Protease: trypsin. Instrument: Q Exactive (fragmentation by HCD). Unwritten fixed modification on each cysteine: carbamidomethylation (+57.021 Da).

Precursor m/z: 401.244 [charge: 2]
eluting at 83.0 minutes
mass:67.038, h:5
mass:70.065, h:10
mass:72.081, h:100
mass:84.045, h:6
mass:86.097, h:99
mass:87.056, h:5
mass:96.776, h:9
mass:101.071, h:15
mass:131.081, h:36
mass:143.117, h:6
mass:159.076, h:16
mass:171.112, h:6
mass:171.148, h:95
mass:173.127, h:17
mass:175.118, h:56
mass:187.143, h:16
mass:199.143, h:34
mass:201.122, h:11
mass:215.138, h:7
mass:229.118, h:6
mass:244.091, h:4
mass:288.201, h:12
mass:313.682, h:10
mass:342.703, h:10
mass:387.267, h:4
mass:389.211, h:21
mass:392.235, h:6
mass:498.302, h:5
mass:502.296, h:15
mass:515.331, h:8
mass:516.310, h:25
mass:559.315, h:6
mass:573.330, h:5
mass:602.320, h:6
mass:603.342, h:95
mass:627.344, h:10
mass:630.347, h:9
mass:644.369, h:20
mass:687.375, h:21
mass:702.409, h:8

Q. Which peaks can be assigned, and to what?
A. 175.118 y1; 389.211 y3; 502.296 y4; 603.342 y5; 702.409 y6; 199.143 b2; 342.703 y6-18(2+); 171.148 a2; 392.235 parent-18(2+); 173.127 internal-VT-28; 187.143 internal-TI-28; 201.122 internal-VT; 215.138 internal-TI; 72.081 Imm-V; 86.097 Imm-L/I

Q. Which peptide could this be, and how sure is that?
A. VVTIVDR
Reliability: very high, 99%

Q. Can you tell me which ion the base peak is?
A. The ion observed at m/z 72.081 is Imm-V. It represents the immonium ion of valine.

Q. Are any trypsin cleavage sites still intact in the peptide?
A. Zero missed sites.

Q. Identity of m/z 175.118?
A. The ion at m/z 175.118 is y1, corresponding to the last residue (R), charge 1+.

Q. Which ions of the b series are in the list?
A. b2.